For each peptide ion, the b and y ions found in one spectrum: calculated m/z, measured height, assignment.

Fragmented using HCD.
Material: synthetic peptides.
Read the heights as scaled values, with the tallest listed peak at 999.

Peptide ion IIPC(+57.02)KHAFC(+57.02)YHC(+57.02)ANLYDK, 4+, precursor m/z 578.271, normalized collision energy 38
147.113 999 y1
227.175 430 b2
262.140 929 y2
425.203 480 y3
442.203 100 y7++
510.732 270 y8++
538.287 220 y4
566.910 90 y13+++
592.264 80 y9++
652.330 80 y5
662.952 140 y15+++
672.279 230 y10++
695.303 330 y16+++
723.367 320 y6
745.813 190 y11++
781.332 210 y12++
849.861 569 y13++
883.398 609 y7
913.909 120 y14++
993.924 100 y15++
1020.457 270 y8
1343.551 130 y10
1490.619 100 y11
1561.656 120 y12

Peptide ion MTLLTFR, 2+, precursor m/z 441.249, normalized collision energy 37
175.119 500 y1
233.095 210 b2
322.187 150 y2
346.180 20 b3
423.235 589 y3
536.319 919 y4
649.403 999 y5
750.451 659 y6

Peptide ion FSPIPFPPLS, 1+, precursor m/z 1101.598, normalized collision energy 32
316.187 70 y3
332.160 30 b3
413.239 999 y4
445.245 20 b4
542.297 20 b5
560.308 20 y5
657.361 90 y6
689.366 20 b6
867.497 10 y8

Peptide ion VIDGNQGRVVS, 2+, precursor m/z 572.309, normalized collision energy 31
106.050 30 y1
205.118 40 y2
213.160 290 b2
328.187 70 b3
420.720 90 b8++
470.254 130 b9++
499.251 10 b5
517.309 130 y5
522.775 30 y10++
645.368 90 y6
759.411 60 y7
816.432 260 y8
840.432 60 b8
931.459 999 y9
939.501 110 b9
1044.543 70 y10

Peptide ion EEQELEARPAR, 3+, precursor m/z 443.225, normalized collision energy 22
250.159 20 y4++
259.092 50 b2
285.677 270 y5++
343.209 50 y3
350.198 649 y6++
406.741 739 y7++
471.262 999 y8++
535.291 769 y9++
599.812 60 y10++

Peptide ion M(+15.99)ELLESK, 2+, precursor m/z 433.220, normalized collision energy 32
147.113 370 y1
234.145 999 y2
277.085 200 b2
295.181 20 y5++
363.187 300 y3
390.169 220 b3
476.271 529 y4
503.253 20 b4
589.356 360 y5
718.398 110 y6

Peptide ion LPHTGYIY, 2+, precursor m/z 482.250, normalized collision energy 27
182.081 999 y1
295.165 80 y2
335.171 20 b6++
348.203 40 b3
449.251 20 b4
506.272 20 b5
669.336 460 b6
782.420 280 b7
850.409 20 y7

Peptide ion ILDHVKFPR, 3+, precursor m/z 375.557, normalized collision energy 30
175.119 120 y1
227.175 30 b2
272.172 200 y2
323.705 10 y5++
392.235 999 y6++
419.240 370 y3
449.748 539 y7++
479.261 10 b4
506.290 869 y8++
547.335 909 y4
646.404 549 y5
783.462 50 y6
898.489 20 y7

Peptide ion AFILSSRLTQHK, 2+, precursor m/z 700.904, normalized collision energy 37
147.113 360 y1
219.113 999 b2
284.172 400 y2
332.197 300 b3
513.278 120 y4
535.309 60 y9++
591.851 160 y10++
665.385 70 y11++
775.446 80 b7
869.495 130 y7
956.527 599 y8
989.578 100 b9
1069.611 719 y9
1117.636 569 b10
1182.695 300 y10
1254.695 100 b11

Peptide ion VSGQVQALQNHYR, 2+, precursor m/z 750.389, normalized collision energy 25
175.119 150 y1
187.108 110 b2
244.129 10 b3
338.182 290 y2
372.188 609 b4
451.236 10 y7++
471.256 330 b5
475.241 190 y3
515.265 70 y8++
564.799 180 y9++
589.284 330 y4
599.315 150 b6
628.828 120 y10++
657.339 699 y11++
670.352 130 b7
700.855 519 y12++
717.343 549 y5
783.436 130 b8
830.427 500 y6
901.464 679 y7
911.495 80 b9
1025.537 50 b10
1029.522 999 y8
1128.591 420 y9
1162.596 130 b11
1313.671 40 y11
1325.660 100 b12
1400.703 10 y12

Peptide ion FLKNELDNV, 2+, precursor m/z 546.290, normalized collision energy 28
118.086 280 y1
232.129 529 y2
261.160 500 b2
316.674 20 b5++
347.156 130 y3
373.216 50 b6++
389.255 90 b3
430.729 330 b7++
460.240 40 y4
487.751 200 b8++
503.298 150 b4
632.340 500 b5
703.326 20 y6
745.424 430 b6
831.421 999 y7
860.451 929 b7
944.505 190 y8
974.494 290 b8